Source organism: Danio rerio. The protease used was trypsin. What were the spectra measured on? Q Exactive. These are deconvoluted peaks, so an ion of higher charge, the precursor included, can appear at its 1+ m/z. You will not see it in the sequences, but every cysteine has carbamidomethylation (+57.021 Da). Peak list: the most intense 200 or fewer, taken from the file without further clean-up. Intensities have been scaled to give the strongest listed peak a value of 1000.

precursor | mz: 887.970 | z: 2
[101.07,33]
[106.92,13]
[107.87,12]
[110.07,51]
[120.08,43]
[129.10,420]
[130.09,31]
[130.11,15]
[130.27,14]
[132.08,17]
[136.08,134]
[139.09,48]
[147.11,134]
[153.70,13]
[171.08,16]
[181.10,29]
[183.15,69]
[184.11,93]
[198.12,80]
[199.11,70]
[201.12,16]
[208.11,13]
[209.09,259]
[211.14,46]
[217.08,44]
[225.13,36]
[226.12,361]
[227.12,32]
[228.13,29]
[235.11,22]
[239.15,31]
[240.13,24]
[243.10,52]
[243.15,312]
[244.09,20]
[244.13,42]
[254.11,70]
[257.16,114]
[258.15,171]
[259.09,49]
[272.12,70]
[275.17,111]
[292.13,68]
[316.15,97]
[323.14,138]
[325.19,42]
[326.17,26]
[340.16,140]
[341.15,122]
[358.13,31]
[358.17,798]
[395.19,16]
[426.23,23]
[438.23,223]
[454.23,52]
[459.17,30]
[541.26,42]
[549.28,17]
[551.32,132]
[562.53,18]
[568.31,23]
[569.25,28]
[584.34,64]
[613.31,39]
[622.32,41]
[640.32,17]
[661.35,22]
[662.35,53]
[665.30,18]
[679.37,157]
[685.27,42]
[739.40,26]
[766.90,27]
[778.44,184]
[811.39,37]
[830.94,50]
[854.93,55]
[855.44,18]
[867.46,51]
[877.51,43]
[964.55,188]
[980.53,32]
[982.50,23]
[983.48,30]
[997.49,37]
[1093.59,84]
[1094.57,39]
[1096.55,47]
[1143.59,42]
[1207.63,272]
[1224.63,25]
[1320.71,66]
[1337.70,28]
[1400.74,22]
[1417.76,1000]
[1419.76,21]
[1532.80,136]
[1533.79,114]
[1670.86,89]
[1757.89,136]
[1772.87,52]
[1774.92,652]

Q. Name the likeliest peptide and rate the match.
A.
#1 NKDPLNESVVQLYQK (secure)

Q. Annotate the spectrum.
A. 101.07 = immonium Q; 129.10 = y1-H2O; 130.09 = y1-NH3; 130.11 = y1-H2O isotope; 136.08 = immonium Y; 147.11 = y1; 183.15 = internal-PL-CO; 211.14 = internal-PL; 217.08 = internal-ES; 225.13 = b2-H2O; 226.12 = b2-NH3; 227.12 = b2-NH3 isotope; 228.13 = internal-LN; 243.15 = b2; 244.09 = internal-NE; 244.13 = internal-KD; 257.16 = y2-H2O; 258.15 = y2-NH3; 275.17 = y2; 292.13 = internal-YQ; 316.15 = internal-ESV; 325.19 = internal-PLN; 326.17 = internal-DPL; 340.16 = b3-H2O; 341.15 = b3-NH3; 358.17 = b3; 438.23 = y3; 454.23 = internal-PLNE; 541.26 = internal-PLNES; 551.32 = y4; 568.31 = b5; 662.35 = y5-NH3; 679.37 = y5; 766.90 = y13(2+); 778.44 = y6; 811.39 = b7; 830.94 = y14(2+); 877.51 = y7; 964.55 = y8; 997.49 = b9; 1093.59 = y9; 1096.55 = b10; 1207.63 = y10; 1224.63 = b11; 1320.71 = y11; 1337.70 = b12; 1400.74 = y12-NH3; 1417.76 = y12; 1532.80 = y13; 1774.92 = p